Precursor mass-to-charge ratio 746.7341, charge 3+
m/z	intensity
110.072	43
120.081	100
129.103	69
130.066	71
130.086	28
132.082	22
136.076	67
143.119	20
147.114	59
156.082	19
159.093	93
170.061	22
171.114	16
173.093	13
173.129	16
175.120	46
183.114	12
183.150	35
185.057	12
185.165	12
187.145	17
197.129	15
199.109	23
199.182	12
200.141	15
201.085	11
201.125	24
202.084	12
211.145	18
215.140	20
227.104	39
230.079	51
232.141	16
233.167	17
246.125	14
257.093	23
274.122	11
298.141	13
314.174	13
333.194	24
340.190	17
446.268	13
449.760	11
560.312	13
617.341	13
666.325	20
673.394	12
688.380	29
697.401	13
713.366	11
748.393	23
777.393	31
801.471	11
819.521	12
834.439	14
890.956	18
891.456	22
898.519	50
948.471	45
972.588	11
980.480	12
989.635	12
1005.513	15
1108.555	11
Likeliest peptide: LFDHQLGLDSLTPIASIQNR, 90%
Formula: C99H160N28O31 | Matched intensity: 21% | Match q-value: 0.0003 | Stretches of unproven order: L1-T12, S16-N19
Labelled peaks:
110.072	43	immonium H
120.081	100	immonium F
129.103	69	?
130.066	71	?
130.086	28	?
132.082	22	?
136.076	67	?
143.119	20	?
147.114	59	?
156.082	19	?
159.093	93	?
170.061	22	?
171.114	16	?
173.093	13	?
173.129	16	?
175.120	46	y1
183.114	12	?
183.150	35	?
185.057	12	?
185.165	12	?
187.145	17	?
197.129	15	?
199.109	23	?
199.182	12	?
200.141	15	?
201.085	11	?
201.125	24	?
202.084	12	?
211.145	18	?
215.140	20	?
227.104	39	?
230.079	51	?
232.141	16	?
233.167	17	a2
246.125	14	?
257.093	23	?
274.122	11	?
298.141	13	?
314.174	13	?
333.194	24	?
340.190	17	?
446.268	13	?
449.760	11	y8++
560.312	13	?
617.341	13	y5
666.325	20	?
673.394	12	?
688.380	29	y6
697.401	13	?
713.366	11	?
748.393	23	?
777.393	31	?
801.471	11	y7
819.521	12	?
834.439	14	?
890.956	18	?
891.456	22	?
898.519	50	y8
948.471	45	?
972.588	11	?
980.480	12	?
989.635	12	?
1005.513	15	?
1108.555	11	b10-H2O

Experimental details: Proteins were proteolysed with trypsin. The method of fragmentation was HCD.